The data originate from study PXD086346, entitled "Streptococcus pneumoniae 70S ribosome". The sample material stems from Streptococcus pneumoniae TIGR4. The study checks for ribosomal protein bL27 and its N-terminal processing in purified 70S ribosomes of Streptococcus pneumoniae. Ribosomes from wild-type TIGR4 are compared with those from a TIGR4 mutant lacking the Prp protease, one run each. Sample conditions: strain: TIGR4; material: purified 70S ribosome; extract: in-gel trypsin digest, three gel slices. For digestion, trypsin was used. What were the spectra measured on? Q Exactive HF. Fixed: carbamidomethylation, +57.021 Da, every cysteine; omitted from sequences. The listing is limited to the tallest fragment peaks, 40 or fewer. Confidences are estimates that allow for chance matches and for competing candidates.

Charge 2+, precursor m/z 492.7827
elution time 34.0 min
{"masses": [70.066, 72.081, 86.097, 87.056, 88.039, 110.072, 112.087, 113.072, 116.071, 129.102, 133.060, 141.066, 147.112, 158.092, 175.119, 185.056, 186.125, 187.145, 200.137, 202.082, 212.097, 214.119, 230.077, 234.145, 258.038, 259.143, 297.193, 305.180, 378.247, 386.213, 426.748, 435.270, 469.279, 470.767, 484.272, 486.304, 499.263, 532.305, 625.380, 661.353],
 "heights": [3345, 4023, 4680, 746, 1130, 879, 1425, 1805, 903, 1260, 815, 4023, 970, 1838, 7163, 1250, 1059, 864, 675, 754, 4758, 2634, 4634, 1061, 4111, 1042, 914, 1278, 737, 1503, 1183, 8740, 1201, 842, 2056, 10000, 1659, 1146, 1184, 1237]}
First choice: DNLRPLTR (95%)
Mods: none | Molecular formula: C41H73N15O13 | Error: -0.4 ppm
Assigned peaks:
y4+	486.304
y7++	435.270
y1+	175.119
imm(L/I)	86.097
b2+	230.077
imm(P)	70.066
parent-NH3++	484.272
y1-NH3+	158.092
b4+	499.263
imm(R-NH3)	112.087
y4-NH3+	469.279
y5-NH3+	625.380
a1+	88.039
y2-NH3+	259.143
a2+	202.082
imm(N)	87.056
y6++	378.247